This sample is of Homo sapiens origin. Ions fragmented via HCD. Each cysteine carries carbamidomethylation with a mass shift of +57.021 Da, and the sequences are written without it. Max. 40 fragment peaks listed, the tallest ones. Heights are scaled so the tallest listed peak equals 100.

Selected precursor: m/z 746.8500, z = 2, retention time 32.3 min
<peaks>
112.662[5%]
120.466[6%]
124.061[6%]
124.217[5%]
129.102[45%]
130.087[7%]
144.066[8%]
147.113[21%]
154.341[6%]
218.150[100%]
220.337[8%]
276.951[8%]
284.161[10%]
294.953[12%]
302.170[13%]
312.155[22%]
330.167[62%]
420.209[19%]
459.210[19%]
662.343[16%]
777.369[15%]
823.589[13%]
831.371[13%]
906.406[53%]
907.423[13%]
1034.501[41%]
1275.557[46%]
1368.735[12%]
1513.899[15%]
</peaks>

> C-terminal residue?
Lysine (K)

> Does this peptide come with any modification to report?
Yes. Modification(s): acetylation on the N-terminus.

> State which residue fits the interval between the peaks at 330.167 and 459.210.
That is a gap of 129.043, so it matches glutamate (E) (residue mass 129.043).

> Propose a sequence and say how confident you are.
(+42.01)-SSLEKEDIESDAK
Reliability: high, 90%

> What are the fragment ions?
129.102 [y1-H2O+]; 130.087 [y1-NH3+]; 147.113 [y1+]; 218.150 [y2+]; 302.170 [a3+]; 312.155 [b3-H2O+]; 330.167 [b3+]; 420.209 [y4+]; 459.210 [b4+]; 662.343 [y6+]; 777.369 [y7+]; 831.371 [b7+]; 906.406 [y8+]; 1034.501 [y9+]; 1275.557 [b11+]

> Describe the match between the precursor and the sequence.
Theory gives m/z 746.8543; the error is then -5.8 ppm.

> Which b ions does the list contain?
b3, b4, b7 and b11.

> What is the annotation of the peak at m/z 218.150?
m/z 218.150 corresponds to y2+, i.e. the last 2 residues (AK), charge 1+.